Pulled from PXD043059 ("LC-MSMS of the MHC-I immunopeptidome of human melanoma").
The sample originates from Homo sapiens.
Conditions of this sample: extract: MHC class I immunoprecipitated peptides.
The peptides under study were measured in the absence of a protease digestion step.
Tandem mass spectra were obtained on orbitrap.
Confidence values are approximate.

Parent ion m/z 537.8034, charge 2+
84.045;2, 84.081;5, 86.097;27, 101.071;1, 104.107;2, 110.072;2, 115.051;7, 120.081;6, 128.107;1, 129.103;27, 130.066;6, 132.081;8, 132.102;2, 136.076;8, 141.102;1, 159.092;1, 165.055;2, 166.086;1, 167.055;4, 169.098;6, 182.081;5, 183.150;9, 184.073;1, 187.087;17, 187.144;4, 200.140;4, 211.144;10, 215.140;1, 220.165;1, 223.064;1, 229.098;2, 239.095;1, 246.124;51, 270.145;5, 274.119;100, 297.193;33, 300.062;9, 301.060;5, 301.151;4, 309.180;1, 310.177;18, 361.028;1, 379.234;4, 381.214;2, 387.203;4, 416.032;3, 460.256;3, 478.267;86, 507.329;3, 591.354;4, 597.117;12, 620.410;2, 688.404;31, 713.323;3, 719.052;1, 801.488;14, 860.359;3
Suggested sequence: SWLPIPAKY
ID confidence: 0.99
Calculated mass: 1073.5910 Da | Precursor mass error: +1.2 ppm | From protein: Protogenin (PRTG, Q2VWP7) | Location: 536-544 | Residues the ladder does not order: S1-W2
Peak annotations: 84.081 = imm K-NH3; 86.097 = imm L/I; 136.076 = imm Y; 141.102 = int. PA-CO; 159.092 = imm W; 169.098 = int. PA; 182.081 = y1; 183.150 = int. LP-CO; 200.140 = int. AK; 211.144 = int. LP; 246.124 = a2; 274.119 = b2; 297.193 = int. PAK; 310.177 = y2; 379.234 = int. PIPA; 381.214 = y3; 387.203 = b3; 460.256 = y4-H2O; 478.267 = y4; 507.329 = int. PIPAK; 591.354 = y5; 688.404 = y6; 801.488 = y7